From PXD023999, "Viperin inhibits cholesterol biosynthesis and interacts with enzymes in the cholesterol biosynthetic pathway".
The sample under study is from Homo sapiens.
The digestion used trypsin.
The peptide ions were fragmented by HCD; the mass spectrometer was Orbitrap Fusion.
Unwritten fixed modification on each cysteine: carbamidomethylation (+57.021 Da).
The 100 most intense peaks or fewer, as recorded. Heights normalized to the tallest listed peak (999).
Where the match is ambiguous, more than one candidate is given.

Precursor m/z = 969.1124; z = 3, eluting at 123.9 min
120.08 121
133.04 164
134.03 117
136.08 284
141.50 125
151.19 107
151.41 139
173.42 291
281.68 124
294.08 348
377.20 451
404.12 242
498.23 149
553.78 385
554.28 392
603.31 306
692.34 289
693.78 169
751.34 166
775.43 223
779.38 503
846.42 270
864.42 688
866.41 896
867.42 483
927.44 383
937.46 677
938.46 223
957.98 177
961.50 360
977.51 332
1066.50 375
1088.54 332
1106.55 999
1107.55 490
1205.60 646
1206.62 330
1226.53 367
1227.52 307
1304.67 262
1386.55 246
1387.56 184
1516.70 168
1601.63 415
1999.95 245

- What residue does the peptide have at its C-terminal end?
  Lysine [K].

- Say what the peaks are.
  133.04 imm(C(cam))
377.20 y3
553.78 b9(2+)
554.28 b9(2+)+i
603.31 b10(2+)
692.34 y6
693.78 y12(2+)
751.34 b6
779.38 y7
846.42 b7-18
864.42 b7
866.41 y8
867.42 y8+i
937.46 y9
938.46 y9+i
977.51 b8
1066.50 y10
1088.54 b9-18
1106.55 b9
1107.55 b9+i
1205.60 b10
1206.62 b10+i
1226.53 y11
1227.52 y11+i
1304.67 b11
1386.55 y12
1387.56 y12+i
1601.63 y14

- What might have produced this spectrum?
  EQELHNLLEVVSQCCEASSSDITEK
Assignment confidence: 99%

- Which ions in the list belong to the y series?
  y3, y6, y7, y8, y9, y10, y11, y12 and y14.

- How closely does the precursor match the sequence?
  Calc. m/z 969.1112, error +1.3 ppm.